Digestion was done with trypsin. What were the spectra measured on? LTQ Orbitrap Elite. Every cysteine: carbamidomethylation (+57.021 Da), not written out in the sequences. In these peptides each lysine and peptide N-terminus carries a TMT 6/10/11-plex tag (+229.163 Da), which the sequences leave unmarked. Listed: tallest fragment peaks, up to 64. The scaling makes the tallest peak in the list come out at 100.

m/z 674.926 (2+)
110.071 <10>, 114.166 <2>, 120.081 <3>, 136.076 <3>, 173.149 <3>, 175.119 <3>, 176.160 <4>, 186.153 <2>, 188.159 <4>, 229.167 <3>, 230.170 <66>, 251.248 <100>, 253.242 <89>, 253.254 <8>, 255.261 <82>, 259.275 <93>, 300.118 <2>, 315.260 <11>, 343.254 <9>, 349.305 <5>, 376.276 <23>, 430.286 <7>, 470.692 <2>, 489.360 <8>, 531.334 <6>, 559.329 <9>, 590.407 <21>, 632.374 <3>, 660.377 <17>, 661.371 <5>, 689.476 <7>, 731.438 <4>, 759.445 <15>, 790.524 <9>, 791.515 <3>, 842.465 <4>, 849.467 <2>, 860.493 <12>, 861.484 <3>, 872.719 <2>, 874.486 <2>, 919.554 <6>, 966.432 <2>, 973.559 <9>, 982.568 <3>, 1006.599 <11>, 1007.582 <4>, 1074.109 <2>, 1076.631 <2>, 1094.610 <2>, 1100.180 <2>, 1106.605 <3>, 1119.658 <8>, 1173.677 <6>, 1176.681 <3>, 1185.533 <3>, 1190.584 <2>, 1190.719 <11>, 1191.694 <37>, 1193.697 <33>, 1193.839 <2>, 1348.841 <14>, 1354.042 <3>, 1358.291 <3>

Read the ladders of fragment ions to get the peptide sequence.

Since the precursor at m/z 674.926 has charge 2+, its neutral mass is 1347.837 Da.

Reading the y ions from the C-terminus, with water plus a proton (19.018) as the start:
y1 376.276: +357.258 = K(+229.16)
y2 489.360: +113.084 = L/I
y3 590.407: +101.047 = T
y4 689.476: +99.069 = V
y5 790.524: +101.048 = T
y7 1006.599: +216.075 = a gap (could be D + T, or E + S, in either order)
Subtract the last y ion from the whole peptide (MH+): 342.25 = L/I with the terminal +229.16

b ladder, read from the N-terminal end, beginning with a proton (1.007):
b1 343.254: +342.247 = L/I with the terminal +229.16
b2 430.286: +87.032 = S
b3 559.329: +129.043 = E
b4 660.377: +101.048 = T
b5 759.445: +99.068 = V
b6 860.493: +101.048 = T
Interval from the last b ion to the full peptide (MH+ less H2O): 470.34 = a gap (could be K(+229.16) + L/I, in either order)

The peptide in the match is LSETVTLK, at 1347.838 Da by calculation. The ladders do not distinguish L from I.

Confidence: 99%
Labelled peaks: 230.17 [intact tag], 376.28 [y1], 590.41 [y3], 660.38 [b4], 759.45 [b5], 1348.84 [precursor], 860.49 [b6], 1006.60 [y7], 315.26 [a1], 790.52 [y5], 343.25 [b1], 559.33 [b3], 489.36 [y2], 430.29 [b2], 689.48 [y4], 531.33 [a3]